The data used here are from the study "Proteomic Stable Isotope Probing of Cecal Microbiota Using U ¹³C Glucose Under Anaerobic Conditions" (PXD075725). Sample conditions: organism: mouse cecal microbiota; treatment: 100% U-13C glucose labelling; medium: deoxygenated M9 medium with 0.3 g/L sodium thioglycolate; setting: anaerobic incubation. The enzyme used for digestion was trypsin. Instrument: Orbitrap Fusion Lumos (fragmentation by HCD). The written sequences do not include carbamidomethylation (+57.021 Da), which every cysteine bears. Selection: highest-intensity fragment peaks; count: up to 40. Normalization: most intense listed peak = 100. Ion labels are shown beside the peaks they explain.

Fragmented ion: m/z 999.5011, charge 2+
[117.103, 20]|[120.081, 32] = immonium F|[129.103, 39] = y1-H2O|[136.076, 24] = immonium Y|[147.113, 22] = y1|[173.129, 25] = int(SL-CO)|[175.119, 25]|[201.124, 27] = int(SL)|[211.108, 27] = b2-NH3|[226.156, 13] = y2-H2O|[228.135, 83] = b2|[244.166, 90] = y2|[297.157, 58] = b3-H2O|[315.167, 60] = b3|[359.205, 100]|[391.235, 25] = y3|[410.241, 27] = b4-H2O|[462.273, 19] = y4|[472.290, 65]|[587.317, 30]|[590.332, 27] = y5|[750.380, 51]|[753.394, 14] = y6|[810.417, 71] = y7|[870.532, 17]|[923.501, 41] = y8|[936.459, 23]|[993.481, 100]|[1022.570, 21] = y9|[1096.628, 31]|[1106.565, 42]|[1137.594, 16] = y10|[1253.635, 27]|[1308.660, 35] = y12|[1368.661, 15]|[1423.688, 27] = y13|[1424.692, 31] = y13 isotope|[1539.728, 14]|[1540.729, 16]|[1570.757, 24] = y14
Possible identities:
- VQSLFDGNDVIGYQAFPK (99%)
Formula: C92H136N22O28; Error: -0.9 ppm; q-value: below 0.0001